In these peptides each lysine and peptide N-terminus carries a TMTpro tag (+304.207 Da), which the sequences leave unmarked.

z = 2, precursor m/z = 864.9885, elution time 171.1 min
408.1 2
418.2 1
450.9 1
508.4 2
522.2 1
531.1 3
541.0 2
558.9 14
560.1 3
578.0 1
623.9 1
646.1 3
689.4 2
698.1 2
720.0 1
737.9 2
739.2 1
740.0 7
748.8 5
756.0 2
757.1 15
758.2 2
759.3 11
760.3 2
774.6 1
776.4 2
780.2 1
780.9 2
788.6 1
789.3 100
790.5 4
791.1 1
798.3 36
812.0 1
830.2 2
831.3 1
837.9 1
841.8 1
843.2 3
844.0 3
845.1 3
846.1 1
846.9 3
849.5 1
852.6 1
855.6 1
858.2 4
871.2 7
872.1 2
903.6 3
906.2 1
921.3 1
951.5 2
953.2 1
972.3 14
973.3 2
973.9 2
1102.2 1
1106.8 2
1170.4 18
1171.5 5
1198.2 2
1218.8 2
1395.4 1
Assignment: LIDIVNPTPQTVD
Certainty: very strong
Intensity explained: 34%; Backbone bonds with an ion: 6 of 12; Termini: one end was not made by the enzyme; Order taken from the database: L1-I2, P7-T8, P9-D13
Assigned peaks: {"b2": 531.1, "y5-H2O": 541.0, "y5": 558.9, "y5 isotope": 560.1, "b3": 646.1, "y7-NH3": 740.0, "y7": 757.1, "y7 isotope": 758.2, "b4": 759.3, "b4 isotope": 760.3, "b5": 858.2, "y8": 871.2, "y8 isotope": 872.1, "b6": 972.3, "b6 isotope": 973.3, "b8": 1170.4, "b8 isotope": 1171.5}

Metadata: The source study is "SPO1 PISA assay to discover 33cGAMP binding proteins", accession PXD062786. Sampled organism(s): Bacillus phage SPO1. Enzymatic digestion was performed using trypsin. The instrument in this experiment was Orbitrap Eclipse; ions were fragmented by CID. Fragment masses are of low resolution, good to about 0.5 m/z.